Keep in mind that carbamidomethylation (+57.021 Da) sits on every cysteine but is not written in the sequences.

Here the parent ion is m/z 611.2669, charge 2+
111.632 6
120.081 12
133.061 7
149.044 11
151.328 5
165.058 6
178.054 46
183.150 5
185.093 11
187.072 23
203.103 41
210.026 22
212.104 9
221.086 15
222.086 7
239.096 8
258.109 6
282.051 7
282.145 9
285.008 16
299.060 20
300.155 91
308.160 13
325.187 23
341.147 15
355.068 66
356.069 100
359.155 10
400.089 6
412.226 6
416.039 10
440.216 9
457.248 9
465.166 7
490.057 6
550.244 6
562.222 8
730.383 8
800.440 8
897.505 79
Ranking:
#1 GEATVSFDDPPS (0.90)
Chemical formula: C52H76N12O22; Calculated mass: 1220.5197 Da; Matched intensity: 30%; Cleavages seen: 5 of 11; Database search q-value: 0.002; Specificity: one end was not made by the enzyme; Residues whose order the peaks leave open: G1-E2, V5-D9, P11-S12
Fragment assignments: 203.103 is y2 | 300.155 is y3 | 187.072 is b2 | 258.109 is b3 | 359.155 is b4 | 185.093 is y2-H2O | 282.145 is y3-H2O | 341.147 is b4-H2O | 440.216 is b5-H2O | 465.166 is int. SFDD | 120.081 is imm F

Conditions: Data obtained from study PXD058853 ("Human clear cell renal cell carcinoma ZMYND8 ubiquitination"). Sample: Homo sapiens. 293T cells expressing HA- or Flag-tagged ZMYND8, ubiquitin and SPOP; anti-HA/anti-Flag agarose pull-down, SDS elution, trypsin digestion; EASY-nLC 1200 reversed-phase nanoLC, Orbitrap Exploris 480, HCD MS/MS, data-dependent acquisition. Recorded for this sample: strain: HEK293T; material: cell lysate immunoprecipitate; genotype: overexpression of tagged ZMYND8, ubiquitin and SPOP. Protein digestion was performed with trypsin. Processing: isotope clusters collapsed and converted to charge 1; other peaks left as measured.